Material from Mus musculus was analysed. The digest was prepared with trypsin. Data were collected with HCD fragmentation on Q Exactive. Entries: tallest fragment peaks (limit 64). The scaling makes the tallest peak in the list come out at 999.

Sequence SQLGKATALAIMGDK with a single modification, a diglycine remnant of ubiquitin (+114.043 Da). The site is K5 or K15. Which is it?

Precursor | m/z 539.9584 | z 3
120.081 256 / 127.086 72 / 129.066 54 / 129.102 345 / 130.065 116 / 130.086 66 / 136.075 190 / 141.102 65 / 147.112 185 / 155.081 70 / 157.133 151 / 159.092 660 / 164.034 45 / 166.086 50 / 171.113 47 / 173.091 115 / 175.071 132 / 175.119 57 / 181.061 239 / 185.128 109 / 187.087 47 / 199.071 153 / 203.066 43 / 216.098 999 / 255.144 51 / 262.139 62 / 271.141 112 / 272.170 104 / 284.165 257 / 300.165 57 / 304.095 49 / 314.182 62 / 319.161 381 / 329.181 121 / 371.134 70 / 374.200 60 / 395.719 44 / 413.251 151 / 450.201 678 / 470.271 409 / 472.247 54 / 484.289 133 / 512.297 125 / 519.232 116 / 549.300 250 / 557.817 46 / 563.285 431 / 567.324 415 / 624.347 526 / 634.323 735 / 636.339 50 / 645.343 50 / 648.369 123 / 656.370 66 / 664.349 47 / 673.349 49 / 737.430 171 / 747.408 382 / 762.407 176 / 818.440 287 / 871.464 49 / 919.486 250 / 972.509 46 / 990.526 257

Judged by y4 at 450.201, y5 at 563.285 and y6 at 634.323, the fit is to K5 and not to K15. Modification site K5, peptide SQLGK(+114.04)ATALAIMGDK.

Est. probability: 99%
Assignments:
mz,ion
147.112,y1
262.139,y2
319.161,y3
450.201,y4
563.285,y5
634.323,y6
747.408,y7
818.440,y8
919.486,y9
990.526,y10
645.343,y12++
216.098,b2
329.181,b3
871.464,b8
129.102,y1-H2O
130.086,y1-NH3
972.509,y10-H2O
636.339,y12-H2O++
199.071,b2-NH3
155.081,int(AT-H2O)
157.133,int(AL-CO)
171.113,int(LG)
173.091,int(AT)
185.128,int(AL)
272.170,int(GK(+114.04)-CO)
300.165,int(GK(+114.04))
304.095,int(MGD)
314.182,int(K(+114.04)A)
413.251,int(LGK(+114.04))
472.247,int(GK(+114.04)AT)
484.289,int(LGK(+114.04)A)